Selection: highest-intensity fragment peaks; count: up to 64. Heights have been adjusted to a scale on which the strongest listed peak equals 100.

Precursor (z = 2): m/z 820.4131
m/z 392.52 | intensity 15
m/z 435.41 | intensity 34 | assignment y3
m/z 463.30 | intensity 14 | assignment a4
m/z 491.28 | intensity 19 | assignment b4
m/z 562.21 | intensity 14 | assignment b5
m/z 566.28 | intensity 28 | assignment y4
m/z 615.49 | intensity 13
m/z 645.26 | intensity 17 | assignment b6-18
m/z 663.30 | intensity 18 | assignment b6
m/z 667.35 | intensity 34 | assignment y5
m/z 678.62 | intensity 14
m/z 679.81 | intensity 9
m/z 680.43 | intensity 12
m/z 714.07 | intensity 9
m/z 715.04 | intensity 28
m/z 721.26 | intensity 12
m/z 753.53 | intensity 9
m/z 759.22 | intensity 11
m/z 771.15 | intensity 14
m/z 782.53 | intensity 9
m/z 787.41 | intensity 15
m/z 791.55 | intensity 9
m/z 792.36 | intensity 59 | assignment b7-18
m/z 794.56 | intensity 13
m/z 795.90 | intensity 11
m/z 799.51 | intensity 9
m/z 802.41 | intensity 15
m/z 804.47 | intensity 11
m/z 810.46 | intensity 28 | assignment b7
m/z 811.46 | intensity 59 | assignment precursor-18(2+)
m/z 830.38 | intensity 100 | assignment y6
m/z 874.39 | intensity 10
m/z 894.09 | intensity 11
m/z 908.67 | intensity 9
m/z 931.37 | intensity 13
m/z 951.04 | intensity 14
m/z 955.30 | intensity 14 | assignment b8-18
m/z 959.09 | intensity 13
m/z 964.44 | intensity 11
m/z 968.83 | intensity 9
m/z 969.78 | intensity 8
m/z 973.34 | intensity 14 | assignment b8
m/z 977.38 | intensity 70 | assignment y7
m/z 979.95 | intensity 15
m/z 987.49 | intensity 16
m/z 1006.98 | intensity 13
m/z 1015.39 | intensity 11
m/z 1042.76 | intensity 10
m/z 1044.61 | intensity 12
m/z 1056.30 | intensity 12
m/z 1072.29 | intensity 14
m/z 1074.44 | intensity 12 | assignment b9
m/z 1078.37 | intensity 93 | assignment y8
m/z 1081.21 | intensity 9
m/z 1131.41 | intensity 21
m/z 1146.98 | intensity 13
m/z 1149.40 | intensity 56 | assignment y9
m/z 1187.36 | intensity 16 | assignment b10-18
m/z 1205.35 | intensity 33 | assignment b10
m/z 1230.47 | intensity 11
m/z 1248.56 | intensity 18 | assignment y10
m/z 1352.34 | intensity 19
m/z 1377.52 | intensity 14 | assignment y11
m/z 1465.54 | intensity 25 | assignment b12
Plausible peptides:
1. VYEVATFYTMFIR (prob. 99%)
Chemical formula: C79H114N16O20S
Calculated mass: 1638.8116 Da
Precursor mass error: +0.0 ppm
Share of listed intensity explained: 61%
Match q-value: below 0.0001
Protein match: Thioredoxin-like protein (tlp, A0A2H4GDD2)
Measured neutral mass: 1638.812 Da

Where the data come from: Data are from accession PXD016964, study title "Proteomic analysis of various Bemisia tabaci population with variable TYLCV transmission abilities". Sample source (organism): Bemisia tabaci. The sample: material: whole adult insects; medium: cotton seedlings. Cleaved with trypsin. The instrument used was LTQ Orbitrap Velos. Fragment m/z values are accurate only to about 0.5.